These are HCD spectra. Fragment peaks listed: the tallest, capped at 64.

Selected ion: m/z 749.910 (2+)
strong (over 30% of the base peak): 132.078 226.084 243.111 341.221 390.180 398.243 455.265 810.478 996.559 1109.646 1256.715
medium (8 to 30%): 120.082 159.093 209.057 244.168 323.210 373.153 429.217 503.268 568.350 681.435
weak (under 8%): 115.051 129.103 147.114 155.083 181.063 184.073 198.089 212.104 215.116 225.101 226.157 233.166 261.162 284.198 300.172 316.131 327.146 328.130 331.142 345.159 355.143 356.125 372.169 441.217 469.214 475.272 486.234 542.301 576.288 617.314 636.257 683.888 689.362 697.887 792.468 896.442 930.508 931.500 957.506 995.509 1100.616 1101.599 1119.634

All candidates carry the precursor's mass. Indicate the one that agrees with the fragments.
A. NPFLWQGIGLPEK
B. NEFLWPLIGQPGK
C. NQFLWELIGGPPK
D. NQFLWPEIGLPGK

Select C (NQFLWELIGGPPK). Number of matched b and y ions: 2 for A, 1 for B, 14 for C and 8 for D.

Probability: 99%
Peaks accounted for:
m/z 115.051: internal-GG
m/z 120.082: immonium F
m/z 129.103: y1-H2O
m/z 147.114: y1
m/z 155.083: internal-GP
m/z 159.093: immonium W
m/z 212.104: internal-GGP
m/z 215.116: a2
m/z 225.101: b2-H2O
m/z 226.084: b2-NH3
m/z 226.157: y2-H2O
m/z 233.166: internal-FL-CO
m/z 243.111: b2
m/z 244.168: y2
m/z 261.162: internal-FL
m/z 284.198: internal-LIG
m/z 300.172: internal-LW
m/z 316.131: internal-WE
m/z 323.210: y3-H2O
m/z 341.221: y3
m/z 372.169: b3-H2O
m/z 373.153: b3-NH3
m/z 390.180: b3
m/z 398.243: y4
m/z 429.217: internal-LWE
m/z 455.265: y5
m/z 475.272: a4
m/z 486.234: b4-NH3
m/z 503.268: b4
m/z 542.301: internal-LWEL
m/z 568.350: y6
m/z 576.288: internal-FLWE
m/z 681.435: y7
m/z 683.888: y12-H2O++
m/z 792.468: y8-H2O
m/z 810.478: y8
m/z 996.559: y9
m/z 1109.646: y10
m/z 1256.715: y11